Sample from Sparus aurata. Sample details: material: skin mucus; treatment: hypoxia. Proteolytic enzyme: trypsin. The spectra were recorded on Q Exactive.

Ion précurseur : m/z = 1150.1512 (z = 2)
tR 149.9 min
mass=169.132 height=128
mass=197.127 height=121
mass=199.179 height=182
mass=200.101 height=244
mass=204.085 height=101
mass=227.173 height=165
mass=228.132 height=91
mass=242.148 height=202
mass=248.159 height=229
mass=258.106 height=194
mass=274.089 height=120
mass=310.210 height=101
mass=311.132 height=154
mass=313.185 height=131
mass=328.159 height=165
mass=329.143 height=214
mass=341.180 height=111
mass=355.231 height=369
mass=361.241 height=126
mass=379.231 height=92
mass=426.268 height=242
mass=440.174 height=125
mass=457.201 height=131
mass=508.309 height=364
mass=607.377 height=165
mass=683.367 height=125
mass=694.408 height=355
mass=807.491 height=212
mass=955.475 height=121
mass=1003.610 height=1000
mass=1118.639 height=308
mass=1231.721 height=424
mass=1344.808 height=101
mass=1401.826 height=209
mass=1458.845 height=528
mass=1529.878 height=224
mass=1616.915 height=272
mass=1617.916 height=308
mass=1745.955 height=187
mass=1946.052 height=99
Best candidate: LLQAQESAGGILDPVLSVFLTK
Reliability: 99%
PTMs: none
Calculated monoisotopic mass: 2298.2835 Da
Precursor mass error: +1.9 ppm
Backbone bonds with an ion: 18 of 21
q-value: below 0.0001
Organism: Sparus aurata
Order not fixed by the main ion series: P14-V15, T21-K22
Fragment assignments: y(9) at 1003.610, y(14) at 1458.845, y(11) at 1231.721, b(3) at 355.231, y(4) at 508.309, y(6) at 694.408, y(16) isotope at 1617.916, y(10) at 1118.639, y(16) at 1616.915, internal QA at 200.101, b(4) at 426.268, y(2) at 248.159, y(15) at 1529.878, internal AQE at 329.143, y(7) at 807.491, y(13) at 1401.826, internal LQ at 242.148, internal QE at 258.106, y(17) at 1745.955, a(2) at 199.179, y(5) at 607.377, internal QAQ at 328.159, b(2) at 227.173, internal AQE-H2O at 311.132, internal QAQE at 457.201, internal LQA at 313.185, internal PV-CO at 169.132, y(3) at 361.241, b(6) at 683.367, internal PV at 197.127, b(10) at 955.475, internal PVL at 310.210, y(12) at 1344.808, internal GGI at 228.132